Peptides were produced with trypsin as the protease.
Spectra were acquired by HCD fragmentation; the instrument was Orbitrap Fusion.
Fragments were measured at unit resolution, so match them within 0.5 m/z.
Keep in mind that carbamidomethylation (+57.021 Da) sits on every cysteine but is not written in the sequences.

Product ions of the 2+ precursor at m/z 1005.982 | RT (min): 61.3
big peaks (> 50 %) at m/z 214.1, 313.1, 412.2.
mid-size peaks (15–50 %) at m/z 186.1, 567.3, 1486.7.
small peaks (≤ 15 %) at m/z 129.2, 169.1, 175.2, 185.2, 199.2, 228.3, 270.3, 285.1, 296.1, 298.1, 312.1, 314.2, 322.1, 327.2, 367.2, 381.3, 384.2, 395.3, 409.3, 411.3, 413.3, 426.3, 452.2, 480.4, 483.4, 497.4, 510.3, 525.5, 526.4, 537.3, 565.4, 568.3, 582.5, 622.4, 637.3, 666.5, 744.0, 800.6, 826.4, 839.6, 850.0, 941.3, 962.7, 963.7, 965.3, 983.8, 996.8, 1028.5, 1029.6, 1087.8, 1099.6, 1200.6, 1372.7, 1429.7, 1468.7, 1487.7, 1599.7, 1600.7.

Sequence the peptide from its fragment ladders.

Precursor: m/z 1005.982; charge: 2+; neutral mass: 2009.949 Da.

Starting from water plus a proton (19.018), the y series reads from the C-terminus:
y1 175.2: +156.2 = R
y2 322.1: +146.9 = F
y3 409.3: +87.2 = S
y4 510.3: +101.0 = T
y5 567.3: +57.0 = G
y6 666.5: +99.2 = V
y7 826.4: +159.9 = C(+57.02)
y8 941.3: +114.9 = D
y9 1028.5: +87.2 = S
y10 1099.6: +71.1 = A
y11 1200.6: +101.0 = T
y13 1372.7: +172.1 = a gap, perhaps A + T, or D + G
y14 1429.7: +57.0 = G
y15 1486.7: +57.0 = G
y16 1599.7: +113.0 = L/I
Beyond the last y ion, up to the whole peptide (MH+): 411.3 = a gap, not read here

b ladder as read from the N-terminus, with a proton (1.007) as the base:
b2 214.1: +213.1 = a gap, perhaps G + R, or N + V
b3 313.1: +99.0 = V
b4 412.2: +99.1 = V
b5 525.5: +113.3 = L/I
b6 582.5: +57.0 = G

Result: [gap 213.1]VVLGG[gap 172.1]TASDCVGTSFR, incomplete where a mass is shown. Each L may be isoleucine.

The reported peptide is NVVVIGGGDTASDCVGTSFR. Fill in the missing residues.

- NV: calculated 213.111, observed 213.1
- GD: calculated 172.048, observed 172.1
Total: 2009.948 Da calculated, 2009.949 Da from the precursor.

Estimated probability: 99%
Annotation:
b3 313.1
b4 412.2
b2 214.1
y15 1486.7
a2 186.1
y5 567.3
y9 1028.5
y16(2+) 800.6
y10 1099.6
y3 409.3
y6 666.5
y16 1599.7
y14 1429.7
y11 1200.6
b5 525.5
a3 285.1
a4 384.2
y7 826.4
y15 13C 1487.7
y9 13C 1029.6
y2 322.1
a5 497.4
y16 13C 1600.7
y1 175.2
y4 510.3
y13 1372.7
b4-17 395.3
b6 582.5
b4 13C 413.3
b6-17 565.4
b7-17 622.4
y17(2+) 850.0
y8 941.3
b3-17 296.1
y15(2+) 744.0
y15-18 1468.7
y5 13C 568.3